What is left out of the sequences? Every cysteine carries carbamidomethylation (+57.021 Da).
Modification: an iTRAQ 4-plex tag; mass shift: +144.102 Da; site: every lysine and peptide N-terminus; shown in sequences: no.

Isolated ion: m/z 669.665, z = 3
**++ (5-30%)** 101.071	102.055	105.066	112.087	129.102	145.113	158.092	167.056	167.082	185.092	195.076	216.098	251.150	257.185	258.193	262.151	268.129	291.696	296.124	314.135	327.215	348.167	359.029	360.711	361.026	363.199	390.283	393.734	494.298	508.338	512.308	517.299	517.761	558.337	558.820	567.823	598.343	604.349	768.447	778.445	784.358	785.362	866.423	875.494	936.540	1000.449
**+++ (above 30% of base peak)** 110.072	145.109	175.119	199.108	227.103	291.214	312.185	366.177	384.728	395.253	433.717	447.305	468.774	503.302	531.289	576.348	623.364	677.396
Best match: VIRS[Phospho]ADVS[Phospho]PTTEGVK
Probability: 99%
Chemical formula: C74[13C]6H141N21[15N]2O32P2; Calculated mass: 2005.9730 Da; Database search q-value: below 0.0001; Measured neutral mass: 2005.973 Da; Order not shown by the fragments: V1-R3, S4-D6, V7-S8
Peak assignments:
102.055  immonium E
112.087  immonium R-NH3
145.109  whole tag
257.185  b3²⁺
291.214  y1
291.696  b4-H3PO4²⁺
327.215  b5-H3PO4²⁺
384.728  b6-H3PO4²⁺
390.283  y2
433.717  b6²⁺
447.305  y3
517.761  b8-H3PO4²⁺
558.337  y4-H2O
576.348  y4
677.396  y5
768.447  b6-H3PO4
778.445  y6
866.423  b6
875.494  y7

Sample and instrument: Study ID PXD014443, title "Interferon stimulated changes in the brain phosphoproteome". The analysed material came from Mus musculus. Experimental condition: material: primary astrocytes; extract: singly phosphorylated peptides; fraction: 2. The digesting enzyme was trypsin. Instrument | Q Exactive.